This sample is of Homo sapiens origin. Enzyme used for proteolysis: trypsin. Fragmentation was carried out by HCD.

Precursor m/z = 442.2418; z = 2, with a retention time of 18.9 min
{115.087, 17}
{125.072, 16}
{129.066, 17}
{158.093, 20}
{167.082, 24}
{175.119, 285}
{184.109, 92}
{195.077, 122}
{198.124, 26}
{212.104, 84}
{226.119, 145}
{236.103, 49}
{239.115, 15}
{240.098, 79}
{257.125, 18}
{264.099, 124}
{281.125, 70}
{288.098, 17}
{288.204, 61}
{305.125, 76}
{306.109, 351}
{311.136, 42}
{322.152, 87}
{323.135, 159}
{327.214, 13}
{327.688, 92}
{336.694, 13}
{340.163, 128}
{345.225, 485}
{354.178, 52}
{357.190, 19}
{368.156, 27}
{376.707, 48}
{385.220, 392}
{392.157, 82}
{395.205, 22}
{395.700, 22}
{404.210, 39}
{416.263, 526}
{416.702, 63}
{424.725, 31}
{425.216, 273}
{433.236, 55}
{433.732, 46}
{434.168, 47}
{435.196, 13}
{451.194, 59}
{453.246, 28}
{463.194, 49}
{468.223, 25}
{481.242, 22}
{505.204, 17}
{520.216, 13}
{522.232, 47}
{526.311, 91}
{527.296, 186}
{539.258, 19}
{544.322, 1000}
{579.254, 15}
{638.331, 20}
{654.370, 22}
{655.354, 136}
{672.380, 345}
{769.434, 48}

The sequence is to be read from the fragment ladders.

Precursor (2+) at m/z 442.2418: neutral mass 882.469 Da.

Reading from the C-terminal end, the y series starts at water plus a proton (19.018):
y1 175.119: +156.101 = R
y2 288.204: +113.085 = L/I
y3 345.225: +57.021 = G
y4 416.263: +71.038 = A
y5 544.322: +128.059 = Q
y6 672.380: +128.058 = Q
y7 769.434: +97.054 = P
From the end of the y ladder to the whole peptide (MH+): 114.04 = N

With a proton (1.007) as the starting point, the b ladder from the N-terminus reads:
b2 212.104: +211.097 = tentatively N + P, order unknown
b3 340.163: +128.059 = Q
b4 468.223: +128.060 = Q
b5 539.258: +71.035 = A
Step from the final b ion to the whole peptide (MH+ - H2O): 326.21 = an open gap

Record: peptide NPQQAGIR, matched; mass 882.467 Da, calculated. Telling L from I takes more than these masses.

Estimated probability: 99%
Assignments: internal-AG (129.066), y1-NH3 (158.093), y1 (175.119), a2 (184.109), b2-NH3 (195.077), internal-PQ-CO (198.124), b2 (212.104), internal-PQ (226.119), internal-QQ (257.125), y2 (288.204), b3-H2O (322.152), b3-NH3 (323.135), y3-H2O (327.214), y6^2+ (336.694), b3 (340.163), y3 (345.225), internal-PQQ (354.178), y7-NH3^2+ (376.707), y7^2+ (385.220), y4 (416.263), internal-PQQA (425.216), prec-H2O^2+ (433.236), prec-NH3^2+ (433.732), b4-NH3 (451.194), b4 (468.223), b5-NH3 (522.232), y5-NH3 (527.296), b5 (539.258), y5 (544.322), b6-NH3 (579.254), y6-NH3 (655.354), y6 (672.380), y7 (769.434)